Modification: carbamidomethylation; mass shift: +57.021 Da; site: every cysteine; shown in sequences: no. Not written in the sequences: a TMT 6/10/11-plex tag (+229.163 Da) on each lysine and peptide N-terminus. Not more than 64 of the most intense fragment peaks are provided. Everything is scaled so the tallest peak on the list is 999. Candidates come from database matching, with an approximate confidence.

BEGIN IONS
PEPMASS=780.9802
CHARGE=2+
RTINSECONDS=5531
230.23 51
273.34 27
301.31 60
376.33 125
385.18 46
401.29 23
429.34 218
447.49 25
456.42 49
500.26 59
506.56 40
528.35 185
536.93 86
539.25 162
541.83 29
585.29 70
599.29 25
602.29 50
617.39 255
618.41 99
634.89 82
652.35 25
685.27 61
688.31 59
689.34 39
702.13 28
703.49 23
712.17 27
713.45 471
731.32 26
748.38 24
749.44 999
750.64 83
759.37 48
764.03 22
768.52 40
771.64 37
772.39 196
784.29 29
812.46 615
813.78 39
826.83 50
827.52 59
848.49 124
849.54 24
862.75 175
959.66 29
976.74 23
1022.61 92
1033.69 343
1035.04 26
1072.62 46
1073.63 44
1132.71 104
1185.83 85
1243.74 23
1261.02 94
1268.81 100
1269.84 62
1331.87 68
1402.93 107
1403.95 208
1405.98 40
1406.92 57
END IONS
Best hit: AQVGQVPLYK (confidence 0.99)
PTMs: only the fixed ones; Chemical formula: C67[13C]8H123N15[15N]2O18; Precursor mass error: +1.1 ppm; Cleavages seen: 9 of 9; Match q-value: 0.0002; Observed mass: 1559.946 Da; Residues whose order the peaks leave open: none
Ions assigned: 273.34 = a1, 301.31 = b1, 376.33 = y1, 401.29 = a2, 429.34 = b2, 500.26 = a3, 528.35 = b3, 539.25 = y2, 585.29 = b4, 652.35 = y3, 713.45 = b5, 749.44 = y4, 750.64 = y4 iso1, 812.46 = b6, 848.49 = y5, 849.54 = y5 iso1, 959.66 = y6-NH3, 976.74 = y6, 1022.61 = b8, 1033.69 = y7, 1132.71 = y8, 1185.83 = b9, 1243.74 = y9-NH3, 1261.02 = y9

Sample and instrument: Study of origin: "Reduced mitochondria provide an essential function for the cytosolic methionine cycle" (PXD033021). Sample: Paratrimastix pyriformis. Digestion of the proteins employed trypsin. Acquisition: CID on Orbitrap Fusion. Fragment masses are of low resolution, good to about 0.5 m/z.